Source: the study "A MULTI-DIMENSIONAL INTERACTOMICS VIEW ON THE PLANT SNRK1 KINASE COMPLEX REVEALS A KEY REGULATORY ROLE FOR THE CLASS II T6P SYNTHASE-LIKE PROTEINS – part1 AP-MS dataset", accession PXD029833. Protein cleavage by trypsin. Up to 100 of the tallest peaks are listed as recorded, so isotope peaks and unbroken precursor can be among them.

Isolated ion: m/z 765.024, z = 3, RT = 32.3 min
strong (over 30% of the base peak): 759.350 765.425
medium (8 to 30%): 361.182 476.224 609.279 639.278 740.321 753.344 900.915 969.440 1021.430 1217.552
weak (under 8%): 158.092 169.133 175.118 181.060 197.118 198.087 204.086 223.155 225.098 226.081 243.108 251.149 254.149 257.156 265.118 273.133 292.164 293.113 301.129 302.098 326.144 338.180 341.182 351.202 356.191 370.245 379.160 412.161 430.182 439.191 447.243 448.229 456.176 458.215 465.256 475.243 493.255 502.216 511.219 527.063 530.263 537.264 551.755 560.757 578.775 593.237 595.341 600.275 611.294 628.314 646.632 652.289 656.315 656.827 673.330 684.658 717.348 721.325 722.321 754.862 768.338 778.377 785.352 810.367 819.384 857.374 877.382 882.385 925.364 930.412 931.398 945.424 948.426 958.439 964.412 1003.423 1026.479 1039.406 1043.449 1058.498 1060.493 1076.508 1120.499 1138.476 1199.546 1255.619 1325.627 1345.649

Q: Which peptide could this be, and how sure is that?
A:
1. QNLHYEYKPVGSHTYDGER (confidence 99%)

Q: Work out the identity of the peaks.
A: 158.092 is y1-NH3 | 175.118 is y1 | 223.155 is LH-CO internal | 225.098 is b2-H2O | 226.081 is b2-NH3 | 243.108 is b2 | 251.149 is LH internal | 254.149 is PVG internal | 265.118 is TY internal | 273.133 is HY-CO internal | 292.164 is YK internal | 293.113 is YE internal | 301.129 is HY internal | 302.098 is DGE internal | 326.144 is SHT internal | 338.180 is b3-H2O | 341.182 is PVGS internal | 356.191 is b3 | 361.182 is y3 | 430.182 is y7-H2O 2+ | 439.191 is y7 2+ | 456.176 is YEY internal | 465.256 is a4 | 475.243 is b4-H2O | 476.224 is b4-NH3 | 493.255 is b4 | 502.216 is y9-H2O 2+ | 511.219 is y9 2+ | 551.755 is y10-H2O 2+ | 560.757 is y10 2+ | 578.775 is b9-NH3 2+ | 593.237 is HYEY internal | 600.275 is y11-H2O 2+ | 609.279 is y11 2+ | 628.314 is b10-NH3 2+ | 639.278 is y5 | 646.632 is y16 3+ | 656.315 is b5 | 656.827 is b11-NH3 2+ | 673.330 is y12 2+ | 740.321 is y6 | 754.862 is y13 2+ | 759.350 is p-NH3 3+ | 768.338 is b6-NH3 | 785.352 is b6 | 810.367 is y14-H2O 2+ | 819.384 is y14 2+ | 877.382 is y7 | 900.915 is y15 2+ | 930.412 is b7-H2O | 931.398 is b7-NH3 | 948.426 is b7 | 958.439 is b16-NH3 2+ | 964.412 is y8 | 969.440 is y16 2+ | 1003.423 is y9-H2O | 1021.430 is y9 | 1058.498 is b8-H2O | 1076.508 is b8 | 1120.499 is y10 | 1199.546 is y11-H2O | 1217.552 is y11 | 1255.619 is b10-NH3 | 1345.649 is y12